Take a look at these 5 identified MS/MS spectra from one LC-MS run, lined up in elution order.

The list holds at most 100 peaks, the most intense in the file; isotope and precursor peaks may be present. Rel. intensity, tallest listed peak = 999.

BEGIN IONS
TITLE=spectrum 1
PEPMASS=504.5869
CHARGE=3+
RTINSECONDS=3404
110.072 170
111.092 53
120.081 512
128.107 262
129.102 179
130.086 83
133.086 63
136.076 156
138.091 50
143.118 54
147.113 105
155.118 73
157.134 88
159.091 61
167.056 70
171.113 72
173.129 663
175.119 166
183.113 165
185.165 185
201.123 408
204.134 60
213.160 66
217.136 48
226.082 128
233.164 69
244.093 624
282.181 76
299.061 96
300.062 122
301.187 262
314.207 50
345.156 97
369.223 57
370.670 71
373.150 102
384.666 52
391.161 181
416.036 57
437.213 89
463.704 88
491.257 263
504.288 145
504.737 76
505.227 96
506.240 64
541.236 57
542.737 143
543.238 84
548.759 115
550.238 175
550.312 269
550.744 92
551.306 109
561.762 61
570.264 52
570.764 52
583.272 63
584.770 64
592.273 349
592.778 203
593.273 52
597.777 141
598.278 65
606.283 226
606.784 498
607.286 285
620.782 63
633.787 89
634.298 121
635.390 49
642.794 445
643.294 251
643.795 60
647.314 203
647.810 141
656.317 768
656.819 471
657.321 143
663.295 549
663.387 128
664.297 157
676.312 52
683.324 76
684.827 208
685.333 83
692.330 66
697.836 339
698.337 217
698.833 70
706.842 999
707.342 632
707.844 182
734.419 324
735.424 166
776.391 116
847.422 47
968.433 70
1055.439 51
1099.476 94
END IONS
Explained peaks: 147.113 = y1, 204.134 = y2, 301.187 = y3, 968.433 = y10, 1099.476 = y11, 550.238 = y11 2+, 606.784 = y12 2+, 656.317 = y13 2+, 706.842 = y14 2+, 201.123 = b2, 129.102 = y1-H2O, 130.086 = y1-NH3, 541.236 = y11-H2O 2+, 597.777 = y12-H2O 2+, 647.314 = y13-H2O 2+, 697.836 = y14-H2O 2+, 183.113 = b2-H2O, 282.181 = b3-H2O, 173.129 = a2, 314.207 = int(TVI), 550.744 = y11 2+ M+1, 598.278 = y12-H2O 2+ M+1, 607.286 = y12 2+ M+1, 647.810 = y13-H2O 2+ M+1, 656.819 = y13 2+ M+1, 657.321 = y13 2+ M+2, 698.337 = y14-H2O 2+ M+1, 698.833 = y14-H2O 2+ M+2, 707.342 = y14 2+ M+1, 707.844 = y14 2+ M+2
What it could be:
* VTVIMGEASLTAPGK + a calcium ion in place of two protons (+37.947 Da) (site open), 0.90

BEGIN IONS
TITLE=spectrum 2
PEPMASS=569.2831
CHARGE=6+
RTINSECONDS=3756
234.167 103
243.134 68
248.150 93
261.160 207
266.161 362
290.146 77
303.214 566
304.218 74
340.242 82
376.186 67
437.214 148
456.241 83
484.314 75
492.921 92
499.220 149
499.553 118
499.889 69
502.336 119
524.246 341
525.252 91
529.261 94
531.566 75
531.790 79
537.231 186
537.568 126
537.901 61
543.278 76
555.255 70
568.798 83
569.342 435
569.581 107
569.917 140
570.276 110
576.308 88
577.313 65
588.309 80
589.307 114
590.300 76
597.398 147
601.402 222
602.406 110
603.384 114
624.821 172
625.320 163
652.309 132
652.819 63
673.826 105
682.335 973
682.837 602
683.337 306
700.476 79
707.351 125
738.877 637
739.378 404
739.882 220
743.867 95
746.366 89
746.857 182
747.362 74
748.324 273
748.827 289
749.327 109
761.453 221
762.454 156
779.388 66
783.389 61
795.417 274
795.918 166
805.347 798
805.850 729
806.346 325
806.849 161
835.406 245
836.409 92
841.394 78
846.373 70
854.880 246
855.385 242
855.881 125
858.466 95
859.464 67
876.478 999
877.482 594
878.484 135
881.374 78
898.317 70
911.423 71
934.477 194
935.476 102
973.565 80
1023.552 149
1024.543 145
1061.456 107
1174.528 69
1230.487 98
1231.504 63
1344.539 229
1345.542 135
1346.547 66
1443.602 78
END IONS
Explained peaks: 303.214 = y2, 576.308 = y5, 707.351 = y6, 835.406 = y7, 934.477 = y8, 531.790 = y9 2+, 589.307 = y10 2+, 624.821 = y11 2+, 682.335 = y12 2+, 738.877 = y13 2+, 492.921 = y13 3+, 795.417 = y14 2+, 266.161 = b2, 748.324 = b13 2+, 499.220 = b13 3+, 805.347 = b14 2+, 537.231 = b14 3+, 854.880 = b15 2+, 911.423 = b16 2+, 673.826 = y12-NH3 2+, 248.150 = b2-H2O, 846.373 = b15-NH3 2+, 304.218 = y2 M+1, 499.553 = b13 3+ M+1, 499.889 = b13 3+ M+2, 537.568 = b14 3+ M+1, 537.901 = b14 3+ M+2, 577.313 = y5 M+1, 625.320 = y11 2+ M+1, 682.837 = y12 2+ M+1, 683.337 = y12 2+ M+2, 739.378 = y13 2+ M+1, 739.882 = y13 2+ M+2, 748.827 = b13 2+ M+1, 749.327 = b13 2+ M+2, 795.918 = y14 2+ M+1, 805.850 = b14 2+ M+1, 806.346 = b14 2+ M+2, 806.849 = b14 2+ M+3, 836.409 = y7 M+1, 855.385 = b15 2+ M+1, 855.881 = b15 2+ M+2, 935.476 = y8 M+1
What it could be:
* HKPTFTPHMDMGDNVIIIN[Deamidated]ADKVQMTGDKR, 0.90

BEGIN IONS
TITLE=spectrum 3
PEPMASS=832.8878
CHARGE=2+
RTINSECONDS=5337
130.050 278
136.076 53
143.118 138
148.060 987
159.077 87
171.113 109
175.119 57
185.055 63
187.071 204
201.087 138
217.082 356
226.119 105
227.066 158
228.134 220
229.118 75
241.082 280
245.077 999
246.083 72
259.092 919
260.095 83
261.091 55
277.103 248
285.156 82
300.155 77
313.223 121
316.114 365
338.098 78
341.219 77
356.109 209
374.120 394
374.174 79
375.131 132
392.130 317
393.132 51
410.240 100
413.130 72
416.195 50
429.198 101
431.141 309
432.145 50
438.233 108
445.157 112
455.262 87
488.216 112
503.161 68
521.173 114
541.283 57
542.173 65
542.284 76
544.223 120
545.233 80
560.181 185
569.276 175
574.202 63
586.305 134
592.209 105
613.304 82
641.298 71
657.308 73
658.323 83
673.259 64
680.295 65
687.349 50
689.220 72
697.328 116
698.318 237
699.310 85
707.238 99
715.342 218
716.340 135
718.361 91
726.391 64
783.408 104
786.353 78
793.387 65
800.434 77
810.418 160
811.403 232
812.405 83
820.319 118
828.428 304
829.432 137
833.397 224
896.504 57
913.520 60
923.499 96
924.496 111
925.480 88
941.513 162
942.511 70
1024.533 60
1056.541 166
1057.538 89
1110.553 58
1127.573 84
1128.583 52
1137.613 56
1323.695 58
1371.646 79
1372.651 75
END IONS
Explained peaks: 148.060 = y1, 277.103 = y2, 171.113 = b2, 228.134 = b3, 341.219 = b4, 455.262 = b5, 586.305 = b6, 715.342 = b7, 828.428 = b8, 941.513 = b9, 1056.541 = b10, 1127.573 = b11, 130.050 = y1-H2O, 259.092 = y2-H2O, 438.233 = b5-NH3, 569.276 = b6-NH3, 697.328 = b7-H2O, 698.318 = b7-NH3, 810.418 = b8-H2O, 811.403 = b8-NH3, 923.499 = b9-H2O, 1110.553 = b11-NH3, 143.118 = a2, 313.223 = a4, 687.349 = a7, 800.434 = a8, 913.520 = a9, 285.156 = int(GLN), 300.155 = int(LDA), 316.114 = int(DAE), 374.174 = int(MEL), 375.131 = int(NME), 416.195 = int(GLNM), 429.198 = int(LDAE), 445.157 = int(DAEE), 488.216 = int(LNME), 260.095 = y2-H2O M+1, 716.340 = b7 M+1, 812.405 = b8-NH3 M+1, 829.432 = b8 M+1, 924.496 = b9-H2O M+1, 942.511 = b9 M+1, 1057.538 = b10 M+1, 1128.583 = b11 M+1
What it could be:
* GLGLNMELLDAEEEE at M+3, 0.99

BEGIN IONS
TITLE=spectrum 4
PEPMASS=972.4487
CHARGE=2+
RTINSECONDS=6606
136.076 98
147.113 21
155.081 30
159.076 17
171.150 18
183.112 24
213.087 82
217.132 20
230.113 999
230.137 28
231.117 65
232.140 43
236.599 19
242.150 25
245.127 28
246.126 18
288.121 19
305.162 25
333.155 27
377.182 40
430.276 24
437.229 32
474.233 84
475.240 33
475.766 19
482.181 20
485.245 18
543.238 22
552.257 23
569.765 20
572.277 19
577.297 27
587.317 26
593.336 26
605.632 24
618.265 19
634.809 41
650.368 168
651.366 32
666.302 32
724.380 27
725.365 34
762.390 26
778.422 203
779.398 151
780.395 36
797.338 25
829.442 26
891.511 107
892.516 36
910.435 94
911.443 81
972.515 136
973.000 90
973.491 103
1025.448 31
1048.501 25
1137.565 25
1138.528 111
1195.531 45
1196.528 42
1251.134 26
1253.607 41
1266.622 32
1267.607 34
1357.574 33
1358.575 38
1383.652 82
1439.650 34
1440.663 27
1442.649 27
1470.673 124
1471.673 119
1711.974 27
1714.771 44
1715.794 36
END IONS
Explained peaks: 230.113 = y2, 377.182 = y3, 474.233 = y4, 587.317 = y5, 724.380 = y6, 1383.652 = y11, 333.155 = b4, 1357.574 = b12, 1470.673 = b13, 1714.771 = b15, 213.087 = y2-NH3, 543.238 = b6-H2O, 305.162 = a4, 155.081 = int(GP), 217.132 = int(PF-CO), 245.127 = int(PF), 437.229 = int(IWH), 552.257 = int(DIWH), 231.117 = y2 M+1, 475.240 = y4 M+1, 1358.575 = b12 M+1, 1471.673 = b13 M+1
What it could be:
* AGFGPMMNDIWHLPFPN, 0.90

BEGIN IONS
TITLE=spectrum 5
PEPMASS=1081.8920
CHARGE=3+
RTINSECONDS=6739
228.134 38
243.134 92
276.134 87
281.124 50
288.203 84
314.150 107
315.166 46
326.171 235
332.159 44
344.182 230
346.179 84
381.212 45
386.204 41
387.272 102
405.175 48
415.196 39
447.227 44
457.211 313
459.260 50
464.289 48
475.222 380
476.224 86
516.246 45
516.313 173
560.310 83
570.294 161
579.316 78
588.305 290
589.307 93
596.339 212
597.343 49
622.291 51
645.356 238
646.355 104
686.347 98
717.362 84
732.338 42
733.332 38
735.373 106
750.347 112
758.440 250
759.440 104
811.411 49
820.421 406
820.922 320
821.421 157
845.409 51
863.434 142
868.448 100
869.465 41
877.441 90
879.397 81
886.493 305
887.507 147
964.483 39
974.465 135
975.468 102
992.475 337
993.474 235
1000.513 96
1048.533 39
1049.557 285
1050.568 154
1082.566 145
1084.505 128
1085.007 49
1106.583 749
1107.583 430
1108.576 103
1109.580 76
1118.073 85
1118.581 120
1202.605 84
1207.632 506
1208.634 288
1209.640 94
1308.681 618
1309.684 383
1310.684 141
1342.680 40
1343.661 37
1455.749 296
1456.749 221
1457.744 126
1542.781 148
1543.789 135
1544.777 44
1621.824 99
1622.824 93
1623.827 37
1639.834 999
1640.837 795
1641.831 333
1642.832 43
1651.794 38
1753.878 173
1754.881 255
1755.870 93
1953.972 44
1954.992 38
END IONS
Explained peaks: 288.203 = y2, 387.272 = y3, 516.313 = y4, 645.356 = y5, 758.440 = y6, 886.493 = y7, 1049.557 = y8, 1106.583 = y9, 1207.632 = y10, 1308.681 = y11, 1455.749 = y12, 1542.781 = y13, 1639.834 = y14, 820.421 = y14 2+, 1753.878 = y15, 877.441 = y15 2+, 243.134 = b2, 344.182 = b3, 475.222 = b4, 588.305 = b5, 735.373 = b6, 863.434 = b7, 992.475 = b8, 869.465 = y7-NH3, 1621.824 = y14-H2O, 811.411 = y14-H2O 2+, 326.171 = b3-H2O, 457.211 = b4-H2O, 570.294 = b5-H2O, 717.362 = b6-H2O, 974.465 = b8-H2O, 447.227 = a4, 560.310 = a5, 964.483 = a8, 228.134 = int(LN), 276.134 = int(FQ), 314.150 = int(PSF-H2O), 315.166 = int(SLN), 332.159 = int(PSF), 346.179 = int(ITM), 386.204 = int(ASLN), 405.175 = int(FQE), 459.260 = int(ITMI), 476.224 = b4 M+1, 589.307 = b5 M+1, 646.355 = y5 M+1, 759.440 = y6 M+1, 820.922 = y14 2+ M+1, 821.421 = y14 2+ M+2, 975.468 = b8-H2O M+1, 993.474 = b8 M+1, 1050.568 = y8 M+1, 1107.583 = y9 M+1, 1208.634 = y10 M+1, 1209.640 = y10 M+2, 1309.684 = y11 M+1, 1310.684 = y11 M+2, 1456.749 = y12 M+1, 1457.744 = y12 M+2, 1543.789 = y13 M+1, 1622.824 = y14-H2O M+1, 1623.827 = y14-H2O M+2, 1640.837 = y14 M+1, 1641.831 = y14 M+2, 1642.832 = y14 M+3, 1754.881 = y15 M+1, 1755.870 = y15 M+2
What it could be:
* EITMIFQEP[Oxidation]IASLNPSFTTGYQIEEVLR at M+1, 0.90

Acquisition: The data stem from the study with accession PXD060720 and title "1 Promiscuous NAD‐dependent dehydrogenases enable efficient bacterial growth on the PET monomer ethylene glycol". The sample under study is from Paracoccus denitrificans SD1. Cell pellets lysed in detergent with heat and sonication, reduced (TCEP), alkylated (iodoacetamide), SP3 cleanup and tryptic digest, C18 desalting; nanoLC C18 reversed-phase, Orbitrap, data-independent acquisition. The proteins were cleaved with trypsin. These are HCD spectra acquired on Orbitrap Exploris 480.